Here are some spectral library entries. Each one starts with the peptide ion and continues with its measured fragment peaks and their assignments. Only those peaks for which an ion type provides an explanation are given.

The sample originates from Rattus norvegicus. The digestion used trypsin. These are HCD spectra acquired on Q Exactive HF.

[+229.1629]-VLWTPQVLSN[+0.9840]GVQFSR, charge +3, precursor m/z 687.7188
120.08 27 imm. F
159.09 11 imm. W
175.12 14 y1
230.17 44 tag ion
325.19 13 internal PQV
329.24 11 b1
442.33 21 b2
628.40 33 b3
693.37 41 y6
711.44 12 b4-H2O
729.45 100 b4
808.40 21 y7
895.43 65 y8
954.56 39 b6
1008.52 40 y9
1107.58 18 y10
Confidence: very strong, 99%

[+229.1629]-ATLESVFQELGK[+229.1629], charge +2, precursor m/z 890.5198
120.08 21 imm. F
230.17 100 tag ion
273.21 23 a1
301.21 56 b1
376.28 53 y1
402.26 42 b2
433.30 70 y2
515.34 35 b3
546.38 50 y3
644.38 65 b4
675.43 35 y4
731.41 43 b5
803.49 30 y5
812.47 19 b6-H2O
830.48 48 b6
881.52 34 parent-H2O²⁺
882.01 45 parent-NH3²⁺
950.55 62 y6
977.55 24 b7
1049.61 14 y7
1105.60 23 b8
1136.66 41 y8
1234.64 29 b9
1265.69 21 y9
1347.74 18 b10
1378.79 19 y10
Confidence: very strong, 99%

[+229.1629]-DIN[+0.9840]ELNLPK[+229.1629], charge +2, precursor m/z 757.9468
230.17 100 tag ion
345.20 24 b1
376.28 41 y1
458.28 17 b2
473.33 63 y2
573.31 63 b3
749.43 21 parent-NH3²⁺
929.48 17 b6
942.58 31 y6
1042.57 19 b7
1057.61 17 y7
Confidence: very strong, 99%

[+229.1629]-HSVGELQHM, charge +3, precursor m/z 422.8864
101.07 12 imm. Q
102.06 12 imm. E
110.07 100 imm. H
184.12 12 b1²⁺
227.63 13 b2²⁺
230.17 99 tag ion
287.12 33 y2
339.24 14 a1
367.23 81 b1
436.25 12 b2-H2O
454.26 36 b2
714.32 13 y6
Confidence: strong, 90%

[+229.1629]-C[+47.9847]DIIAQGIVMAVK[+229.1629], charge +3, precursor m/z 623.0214
101.07 9 imm. Q
104.05 10 imm. M
143.12 18 internal GI-CO
171.11 5 internal GI
175.09 7 internal MA-CO
186.09 10 internal QG
200.10 17 internal AQ
203.09 9 internal MA
203.12 16 internal VM-CO
230.17 18 tag ion
231.12 12 internal VM
257.12 17 internal AQG
302.15 7 internal VMA
370.21 8 internal IAQG
376.28 92 y1
381.17 8 b1
475.35 94 y2
496.19 39 b2
546.38 100 y3
581.28 72 a3
609.28 85 b3
677.42 97 y4
694.36 21 a4
722.36 67 b4
776.49 61 y5
793.40 23 b5
921.47 6 b6
946.60 6 y7
978.48 59 b7
Confidence: strong, 90%